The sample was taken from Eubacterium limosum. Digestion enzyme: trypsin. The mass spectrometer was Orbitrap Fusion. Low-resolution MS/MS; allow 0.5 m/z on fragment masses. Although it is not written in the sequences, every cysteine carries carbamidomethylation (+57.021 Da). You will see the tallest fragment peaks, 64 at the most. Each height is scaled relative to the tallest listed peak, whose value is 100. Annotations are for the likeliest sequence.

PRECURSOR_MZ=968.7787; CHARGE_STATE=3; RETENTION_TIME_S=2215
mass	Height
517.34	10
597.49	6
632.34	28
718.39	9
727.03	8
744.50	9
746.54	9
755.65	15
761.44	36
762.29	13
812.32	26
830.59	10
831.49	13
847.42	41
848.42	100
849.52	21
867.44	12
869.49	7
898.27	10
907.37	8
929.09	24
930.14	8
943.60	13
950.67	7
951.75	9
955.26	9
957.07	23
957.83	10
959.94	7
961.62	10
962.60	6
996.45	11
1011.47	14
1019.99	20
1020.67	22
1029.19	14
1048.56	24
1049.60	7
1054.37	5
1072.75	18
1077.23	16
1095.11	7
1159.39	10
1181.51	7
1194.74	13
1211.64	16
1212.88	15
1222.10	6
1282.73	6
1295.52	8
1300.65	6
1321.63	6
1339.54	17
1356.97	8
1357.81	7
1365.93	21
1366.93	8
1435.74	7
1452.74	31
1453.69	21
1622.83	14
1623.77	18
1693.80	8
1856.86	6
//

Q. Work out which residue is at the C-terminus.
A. Arginine (R).

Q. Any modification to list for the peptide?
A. Negative.

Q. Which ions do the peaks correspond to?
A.
y4 517.34
y5 632.34
y6 761.44
y7 848.42
y8 961.62
y9 1048.56
y10 1211.64
y11 1282.73
y13 1452.74
y18^2+ 955.26
y20^2+ 1077.23
b8 867.44
b9 996.45
b11 1181.51
b13 1339.54
b15^2+ 755.65
b16 1622.83
b16^2+ 812.32
b17 1693.80
b17^2+ 847.42
b18 1856.86
b18^2+ 929.09
b20^2+ 1029.19
b21^2+ 1072.75
b23^2+ 1194.74
b26^2+ 1365.93
y7-NH3 831.49
y8-H2O 943.60
b13-H2O 1321.63
b15-H2O^2+ 746.54
y13^2+ or b14^2+ 727.03
y6 isotope 762.29
y7 isotope 849.52
y8 isotope 962.60
y9 isotope 1049.60
y13 isotope 1453.69

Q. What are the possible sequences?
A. {"VEAYGTMDEANSAIGLAYSLSEDNDIR": "99%"}

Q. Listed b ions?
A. b8, b9, b11, b13, b15, b16, b17, b18, b20, b21, b23 and b26.

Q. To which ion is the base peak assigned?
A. The ion observed at m/z 848.42 is y7. It represents the last 7 residues (SEDNDIR), charge 1+.

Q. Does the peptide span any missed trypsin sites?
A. No.

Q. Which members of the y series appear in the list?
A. y4, y5, y6, y7, y8, y9, y10, y11, y13, y18 and y20.